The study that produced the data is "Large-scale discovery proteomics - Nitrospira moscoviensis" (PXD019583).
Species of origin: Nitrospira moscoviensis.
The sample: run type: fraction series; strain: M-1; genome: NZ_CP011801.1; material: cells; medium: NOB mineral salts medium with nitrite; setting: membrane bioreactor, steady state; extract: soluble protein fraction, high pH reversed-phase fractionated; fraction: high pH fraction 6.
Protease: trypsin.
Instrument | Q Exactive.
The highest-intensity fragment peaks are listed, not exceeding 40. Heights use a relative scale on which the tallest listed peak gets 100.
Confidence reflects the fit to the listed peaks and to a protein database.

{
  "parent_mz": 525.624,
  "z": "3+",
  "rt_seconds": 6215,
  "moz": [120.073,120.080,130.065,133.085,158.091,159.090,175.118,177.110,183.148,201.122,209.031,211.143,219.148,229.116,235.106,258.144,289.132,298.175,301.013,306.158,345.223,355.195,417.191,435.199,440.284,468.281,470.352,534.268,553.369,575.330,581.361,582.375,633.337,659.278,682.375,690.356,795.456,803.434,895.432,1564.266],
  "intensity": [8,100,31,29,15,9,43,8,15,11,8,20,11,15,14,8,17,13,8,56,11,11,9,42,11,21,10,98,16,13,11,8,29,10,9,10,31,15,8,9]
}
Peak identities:
- F immonium, 120.080
- y1-NH3, 158.091
- y1, 175.118
- a2, 183.148
- IS internal, 201.122
- b2, 211.143
- VE internal, 229.116
- ISG internal, 258.144
- y2-NH3, 289.132
- PIS internal, 298.175
- y2, 306.158
- PISG internal, 355.195
- y3-H2O, 417.191
- y3, 435.199
- a5, 440.284
- b5, 468.281
- y4, 534.268
- a6, 553.369
- b6, 581.361
- y5, 633.337
- b8, 795.456
- y7, 895.432
Peptide: LPISGLVDFVVEMR, confident, 99%
Mods: none
Chemical formula: C72H119N17O20S
Explained intensity: 73%
Bonds covered: 10 of 13
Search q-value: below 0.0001
Protein match: Uncharacterized protein (NITMOv2_2404, A0A0K2GD74)
Precursor neutral mass: 1573.850 Da
Order not shown by the fragments: L1-P2, I3-G5